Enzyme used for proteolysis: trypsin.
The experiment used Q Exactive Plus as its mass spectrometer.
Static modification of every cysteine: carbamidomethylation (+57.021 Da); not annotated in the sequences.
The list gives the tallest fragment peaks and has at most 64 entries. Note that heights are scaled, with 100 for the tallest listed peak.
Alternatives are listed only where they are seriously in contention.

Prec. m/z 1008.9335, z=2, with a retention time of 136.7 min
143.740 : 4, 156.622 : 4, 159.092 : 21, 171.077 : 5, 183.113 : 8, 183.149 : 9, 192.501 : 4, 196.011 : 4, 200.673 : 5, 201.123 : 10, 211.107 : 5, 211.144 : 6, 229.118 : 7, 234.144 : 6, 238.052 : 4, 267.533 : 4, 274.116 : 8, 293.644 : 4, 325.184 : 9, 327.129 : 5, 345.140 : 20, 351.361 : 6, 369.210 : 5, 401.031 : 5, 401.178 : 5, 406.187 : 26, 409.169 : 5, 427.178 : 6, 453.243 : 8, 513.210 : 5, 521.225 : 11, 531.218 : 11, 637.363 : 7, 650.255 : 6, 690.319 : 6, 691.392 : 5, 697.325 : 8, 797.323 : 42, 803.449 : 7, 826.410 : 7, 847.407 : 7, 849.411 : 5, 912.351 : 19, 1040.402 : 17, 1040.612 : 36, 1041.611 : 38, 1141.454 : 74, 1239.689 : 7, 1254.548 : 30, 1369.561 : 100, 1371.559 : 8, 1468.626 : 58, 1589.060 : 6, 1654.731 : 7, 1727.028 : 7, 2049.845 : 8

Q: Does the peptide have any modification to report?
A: None to report.

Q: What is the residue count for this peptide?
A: Its length is 17 residues.

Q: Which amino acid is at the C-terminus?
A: Arginine, i.e. R.

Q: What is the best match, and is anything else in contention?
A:
  SSTSWVDITQDFEDACR	0.99

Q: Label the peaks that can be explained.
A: 406.187 is y3 | 650.255 is y5 | 797.323 is y6 | 912.351 is y7 | 1040.402 is y8 | 1141.454 is y9 | 1254.548 is y10 | 1369.561 is y11 | 1468.626 is y12 | 1654.731 is y13 | 345.140 is b4-H2O | 531.218 is b5-H2O | 201.123 is int. DI-CO | 229.118 is int. DI | 274.116 is int. SW | 401.178 is int. WVD | 159.092 is W immonium